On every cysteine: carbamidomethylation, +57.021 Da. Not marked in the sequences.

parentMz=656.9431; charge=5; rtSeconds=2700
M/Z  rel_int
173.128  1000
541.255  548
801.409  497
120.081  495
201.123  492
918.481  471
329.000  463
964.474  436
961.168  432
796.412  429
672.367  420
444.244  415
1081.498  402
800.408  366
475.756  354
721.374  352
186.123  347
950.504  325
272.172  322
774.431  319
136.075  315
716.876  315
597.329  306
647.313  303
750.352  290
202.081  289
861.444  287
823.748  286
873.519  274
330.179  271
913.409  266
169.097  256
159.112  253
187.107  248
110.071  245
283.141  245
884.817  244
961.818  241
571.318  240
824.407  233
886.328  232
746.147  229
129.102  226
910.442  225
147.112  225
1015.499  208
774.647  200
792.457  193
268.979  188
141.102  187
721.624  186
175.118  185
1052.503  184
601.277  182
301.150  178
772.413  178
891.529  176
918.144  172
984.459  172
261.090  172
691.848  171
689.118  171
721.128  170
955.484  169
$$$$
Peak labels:
Imm-H: 110.071
y1-H2O: 129.102
y1: 147.112
a2: 159.112
b2-H2O: 169.097
b2: 187.107
b3-H2O: 283.141
b3: 301.150
y4: 444.244
y8: 772.413
y16++: 796.412
y24+++: 823.748
y25+++: 861.444
y27+++: 918.144
y27+++ 13C: 918.481
y28+++: 961.168
y10: 1015.499
Matches:
#1 VSNVEGILAHSERPLSAPASHLNEAGSLPAEK, probable, 90%
Modified residues: none
Calculated monoisotopic mass: 3279.6848 Da
Error: -1.7 ppm
Species: Homo sapiens
Precursor neutral mass: 3279.679 Da

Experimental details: Material from Homo sapiens was analysed. The protein sample was treated with trypsin for digestion. How were the ions fragmented? By HCD.